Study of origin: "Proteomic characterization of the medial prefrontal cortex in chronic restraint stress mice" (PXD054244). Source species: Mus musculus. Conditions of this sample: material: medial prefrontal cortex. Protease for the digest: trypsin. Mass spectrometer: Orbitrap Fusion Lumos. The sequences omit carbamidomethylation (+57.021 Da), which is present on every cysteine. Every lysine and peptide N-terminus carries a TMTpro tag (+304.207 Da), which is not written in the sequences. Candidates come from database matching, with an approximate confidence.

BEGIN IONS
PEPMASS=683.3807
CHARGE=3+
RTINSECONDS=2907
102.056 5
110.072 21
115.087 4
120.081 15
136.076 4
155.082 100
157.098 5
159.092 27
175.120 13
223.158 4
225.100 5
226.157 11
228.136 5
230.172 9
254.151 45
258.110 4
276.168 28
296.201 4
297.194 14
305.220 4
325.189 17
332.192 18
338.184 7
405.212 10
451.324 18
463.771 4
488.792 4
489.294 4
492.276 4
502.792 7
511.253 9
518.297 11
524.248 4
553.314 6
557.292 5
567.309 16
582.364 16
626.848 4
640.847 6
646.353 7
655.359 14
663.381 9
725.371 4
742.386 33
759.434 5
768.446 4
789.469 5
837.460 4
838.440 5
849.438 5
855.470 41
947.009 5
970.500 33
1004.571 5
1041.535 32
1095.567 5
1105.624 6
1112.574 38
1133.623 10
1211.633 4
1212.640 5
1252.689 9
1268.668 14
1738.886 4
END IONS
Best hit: RSDLVEEFWMK (0.99)
Modified residues: only the fixed ones
Chemical formula: C81[13C]14H148N18[15N]4O25S
Precursor error: +7.1 ppm
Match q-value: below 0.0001
Organism: Mus musculus
Precursor neutral mass: 2047.120 Da
Matched peaks: E immonium at 102.056; F immonium at 120.081; W immonium at 159.092; b3++ at 332.192; y1 at 451.324; b6++ at 502.792; b7++ at 567.309; y2 at 582.364; b8++ at 640.847; b3-NH3 at 646.353; b3 at 663.381; b9-NH3++ at 725.371; y9-NH3++ at 742.386; b4-NH3 at 759.434; y3 at 768.446; b6 at 1004.571; a7 at 1105.624; b7 at 1133.623